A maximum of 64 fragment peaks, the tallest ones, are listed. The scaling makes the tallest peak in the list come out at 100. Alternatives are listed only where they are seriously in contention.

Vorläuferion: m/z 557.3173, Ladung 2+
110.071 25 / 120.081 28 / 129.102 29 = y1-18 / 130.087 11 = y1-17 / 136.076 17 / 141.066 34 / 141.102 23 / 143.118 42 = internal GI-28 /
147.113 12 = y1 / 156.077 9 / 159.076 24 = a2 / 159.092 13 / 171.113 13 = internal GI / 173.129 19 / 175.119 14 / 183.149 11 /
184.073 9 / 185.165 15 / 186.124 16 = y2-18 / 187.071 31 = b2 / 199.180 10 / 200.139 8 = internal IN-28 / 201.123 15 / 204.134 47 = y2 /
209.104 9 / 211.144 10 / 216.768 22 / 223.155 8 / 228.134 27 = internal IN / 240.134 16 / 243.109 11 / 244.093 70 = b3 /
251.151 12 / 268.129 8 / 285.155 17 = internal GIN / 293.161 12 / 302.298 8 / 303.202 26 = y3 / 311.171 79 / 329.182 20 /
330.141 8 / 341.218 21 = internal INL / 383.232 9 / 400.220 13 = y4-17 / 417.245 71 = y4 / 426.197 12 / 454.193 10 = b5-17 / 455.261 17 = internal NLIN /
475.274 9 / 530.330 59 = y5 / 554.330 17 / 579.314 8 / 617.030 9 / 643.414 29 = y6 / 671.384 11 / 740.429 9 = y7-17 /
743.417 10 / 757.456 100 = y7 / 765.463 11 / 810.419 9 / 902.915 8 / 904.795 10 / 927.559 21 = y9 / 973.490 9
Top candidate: ADGINLINVGK
Certainty: confident, 99%
Mods: none | Chemical formula: C48H84N14O16 | Monoisotopic mass: 1112.6190 Da | Matched intensity: 55% | Bonds covered: 9 of 10 | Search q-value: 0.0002 | Organism: Phaffia rhodozyma

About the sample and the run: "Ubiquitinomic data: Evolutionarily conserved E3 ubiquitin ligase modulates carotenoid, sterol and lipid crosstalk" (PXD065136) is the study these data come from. Species: Phaffia rhodozyma. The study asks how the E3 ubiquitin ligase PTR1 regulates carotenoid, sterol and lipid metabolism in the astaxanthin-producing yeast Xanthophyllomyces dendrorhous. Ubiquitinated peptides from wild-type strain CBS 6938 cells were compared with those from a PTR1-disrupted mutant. Recorded for this sample: strain: CBS 6938; genotype: wild type; material: cells; time: 12 h culture; extract: K-ε-GG ubiquitin remnant peptide enrichment. Digestion enzyme: trypsin. These are HCD spectra acquired on Q Exactive HF-X.